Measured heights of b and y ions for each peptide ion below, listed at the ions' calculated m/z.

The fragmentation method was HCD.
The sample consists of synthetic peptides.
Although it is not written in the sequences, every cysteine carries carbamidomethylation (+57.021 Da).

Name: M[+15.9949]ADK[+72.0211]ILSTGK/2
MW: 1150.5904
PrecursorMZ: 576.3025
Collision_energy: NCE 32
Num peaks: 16
147.113 100 y1
204.134 15 y2
219.080 18 b2
305.182 12 y3
324.157 3 b5²⁺
334.107 4 b3
392.214 35 y4
424.215 2 b7²⁺
505.298 34 y5
534.223 17 b4
618.382 16 y6
647.307 13 b5
818.498 12 y7
933.525 20 y8
1004.562 3 y9
1005.492 4 b9

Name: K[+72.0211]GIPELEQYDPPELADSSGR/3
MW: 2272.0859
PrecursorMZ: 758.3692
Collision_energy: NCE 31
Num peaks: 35
136.073 85 imm(Y)
175.119 29 y1
232.140 1 y2
258.145 25 b2
261.119 9 y5²⁺
296.638 1 y6²⁺
319.172 3 y3
371.229 45 b3
406.204 18 y4
420.229 3 b7²⁺
466.228 25 y9²⁺
468.282 1 b4
484.258 2 b8²⁺
514.754 100 y10²⁺
521.231 7 y5
565.790 1 b9²⁺
572.267 7 y11²⁺
592.269 18 y6
597.324 18 b5
623.304 6 b10²⁺
705.353 25 y7
710.408 14 b6
720.356 5 b12²⁺
782.350 1 y14²⁺
834.395 8 y8
839.451 10 b7
931.448 43 y9
934.452 3 b16²⁺
951.939 3 y17²⁺
967.509 8 b8
1028.501 70 y10
1130.573 4 b9
1143.528 8 y11
1245.600 8 b10
1306.591 8 y12

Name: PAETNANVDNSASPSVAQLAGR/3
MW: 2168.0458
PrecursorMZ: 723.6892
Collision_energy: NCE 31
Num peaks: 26
169.097 30 b2
175.119 31 y1
232.140 18 y2
303.178 16 y3
399.187 19 b4
401.233 15 y8²⁺
416.262 12 y4
449.759 40 y9²⁺
493.275 19 y10²⁺
513.230 12 b5
544.320 22 y5
584.267 20 b6
698.310 34 b7
714.426 24 y7
736.379 3 y15²⁺
793.400 5 y16²⁺
797.379 10 b8
801.458 22 y8
885.940 1 y18²⁺
898.510 100 y9
936.464 2 y19²⁺
985.543 54 y10
1026.449 12 b10
1056.580 5 y11
1113.481 9 b11
1455.635 1 b15

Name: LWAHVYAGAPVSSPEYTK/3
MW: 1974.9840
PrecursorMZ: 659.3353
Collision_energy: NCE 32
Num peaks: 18
147.113 18 y1
248.160 5 y2
300.171 50 b2
385.703 15 b6²⁺
411.224 9 y3
449.732 13 b8²⁺
504.256 95 y9²⁺
508.267 22 b4
607.335 17 b5
637.319 28 y5
724.351 16 y6
811.383 100 y7
841.436 8 b7
898.457 30 b8
910.452 10 y8
969.494 55 b9
1007.504 60 y9
1078.542 21 y10

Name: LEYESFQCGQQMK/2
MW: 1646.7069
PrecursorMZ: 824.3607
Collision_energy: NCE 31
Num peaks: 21
147.113 22 y1
243.134 100 b2
278.153 13 y2
406.197 32 b3
513.728 3 y8²⁺
534.270 8 y4
535.240 8 b4
591.292 28 y5
751.323 47 y6
769.340 4 b6
879.381 24 y7
897.399 2 b7
1026.450 21 y8
1057.430 1 b8
1113.482 55 y9
1242.510 25 b10
1242.524 25 y10
1370.568 1 b11
1405.588 26 y11
1501.609 1 b12
1534.630 1 y12

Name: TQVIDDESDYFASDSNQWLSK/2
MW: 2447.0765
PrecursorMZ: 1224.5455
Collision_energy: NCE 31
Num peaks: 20
147.113 20 y1
230.114 100 b2
234.145 35 y2
329.182 68 b3
347.229 9 y3
442.266 16 b4
533.308 25 y4
661.367 3 y5
775.410 2 y6
862.442 11 y7
977.469 9 y8
1003.421 3 b9
1064.501 18 y9
1135.538 28 y10
1166.485 4 b10
1282.606 13 y11
1445.670 9 y12
1560.697 10 y13
1647.729 8 y14
1891.798 4 y16

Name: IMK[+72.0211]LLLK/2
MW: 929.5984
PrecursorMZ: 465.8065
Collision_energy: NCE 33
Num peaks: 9
147.113 40 y1
245.132 6 b2
260.197 29 y2
373.281 37 y3
445.248 73 b3
486.365 32 y4
558.332 42 b4
686.481 95 y5
817.522 100 y6

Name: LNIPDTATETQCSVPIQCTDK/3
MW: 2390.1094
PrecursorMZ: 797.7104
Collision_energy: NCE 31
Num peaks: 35
147.113 17 y1
228.134 99 b2
262.113 1 y4²⁺
262.140 4 y2
341.218 17 b3
363.187 4 y3
382.684 1 y6²⁺
431.210 37 y7²⁺
438.271 1 b4
523.218 20 y4
553.298 1 b5
604.276 1 y10²⁺
651.277 18 y5
654.346 6 b6
725.383 8 b7
764.361 4 y6
783.350 1 y13²⁺
826.430 3 b8
833.874 1 y14²⁺
861.413 100 y7
869.393 1 y15²⁺
955.473 6 b9
960.482 10 y8
977.430 1 y17²⁺
1025.956 1 y18²⁺
1047.514 9 y9
1056.521 6 b10
1082.498 2 y19²⁺
1207.545 7 y10
1335.603 1 y11
1344.610 1 b12
1431.642 1 b13
1436.651 4 y12
1530.710 1 b14
1565.693 1 y13

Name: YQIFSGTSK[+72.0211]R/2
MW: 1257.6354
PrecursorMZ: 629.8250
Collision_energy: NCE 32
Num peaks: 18
175.119 15 y1
292.129 100 b2
310.672 1 y5²⁺
375.235 2 y2
405.213 14 b3
427.722 2 y7²⁺
462.267 4 y3
484.264 1 y8²⁺
548.293 1 y9²⁺
552.282 2 b4
563.315 4 y4
620.336 22 y5
696.335 1 b6
707.368 49 y6
854.437 66 y7
884.415 1 b8
967.521 68 y8
1095.579 2 y9